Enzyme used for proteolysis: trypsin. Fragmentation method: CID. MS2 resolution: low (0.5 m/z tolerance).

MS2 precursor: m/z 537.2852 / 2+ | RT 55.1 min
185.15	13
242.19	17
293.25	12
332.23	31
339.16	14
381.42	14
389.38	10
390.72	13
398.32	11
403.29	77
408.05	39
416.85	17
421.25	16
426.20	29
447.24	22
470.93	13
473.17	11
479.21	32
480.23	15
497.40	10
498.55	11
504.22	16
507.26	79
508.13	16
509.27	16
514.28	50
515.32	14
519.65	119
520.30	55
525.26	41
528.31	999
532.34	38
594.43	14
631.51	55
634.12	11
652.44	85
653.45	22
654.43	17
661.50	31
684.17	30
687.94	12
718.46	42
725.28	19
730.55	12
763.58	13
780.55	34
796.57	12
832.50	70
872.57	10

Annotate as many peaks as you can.
332.23: y(2), 403.29: y(3), 426.20: b(4)-NH3, 514.28: y(4)-H2O, 525.26: b(5)-NH3, 528.31: precursor-H2O++, 532.34: y(4), 631.51: y(5), 718.46: y(6), 832.50: y(7)

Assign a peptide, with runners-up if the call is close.
QLNSVEAFR(+10.01)
Probability: 0.99

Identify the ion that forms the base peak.
The peak at m/z 528.31 is assigned to precursor-H2O++, which represents the whole peptide after loss of water.

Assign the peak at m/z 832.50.
That peak, m/z 832.50, is y(7): the last 7 residues (NSVEAFR), charge 1+.